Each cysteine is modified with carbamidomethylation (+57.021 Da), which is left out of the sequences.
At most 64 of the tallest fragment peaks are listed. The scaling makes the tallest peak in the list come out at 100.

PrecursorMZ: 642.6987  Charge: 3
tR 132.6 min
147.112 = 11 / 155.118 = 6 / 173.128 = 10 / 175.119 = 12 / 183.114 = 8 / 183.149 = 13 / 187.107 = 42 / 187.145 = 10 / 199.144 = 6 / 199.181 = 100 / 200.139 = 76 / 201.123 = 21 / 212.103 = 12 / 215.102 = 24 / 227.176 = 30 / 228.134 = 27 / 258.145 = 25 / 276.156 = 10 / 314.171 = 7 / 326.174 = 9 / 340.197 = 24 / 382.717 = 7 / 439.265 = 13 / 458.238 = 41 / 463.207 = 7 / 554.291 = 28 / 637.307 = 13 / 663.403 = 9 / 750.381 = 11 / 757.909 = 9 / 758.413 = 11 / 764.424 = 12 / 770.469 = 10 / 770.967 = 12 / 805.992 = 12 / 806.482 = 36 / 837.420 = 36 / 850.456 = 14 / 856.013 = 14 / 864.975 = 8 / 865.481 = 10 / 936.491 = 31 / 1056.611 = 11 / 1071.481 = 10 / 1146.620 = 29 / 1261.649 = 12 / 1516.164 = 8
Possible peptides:
  LLPNKVDPLVSLMMVEK | 99%
PTMs: none
Elemental formula: C87H152N20O24S2
Monoisotopic mass: 1925.0730 Da
Precursor mass error: +0.7 ppm
Bond coverage: 10 of 16
Organism: Caenorhabditis elegans
Stretches of unproven order: P3-V6, M13-V15
Ions assigned:
147.112 → y1
199.181 → a2
227.176 → b2
258.145 → y2-H2O
276.156 → y2
340.197 → int PNK
439.265 → b8++
463.207 → int SLMM
554.291 → int PNKVD
637.307 → y5
750.381 → y6
837.420 → y7
850.456 → y15++
936.491 → y8
1146.620 → y10
1261.649 → y11

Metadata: The sample material stems from Caenorhabditis elegans. Enzymatic digestion was performed using trypsin. Spectra from Q Exactive HF, fragmentation method HCD.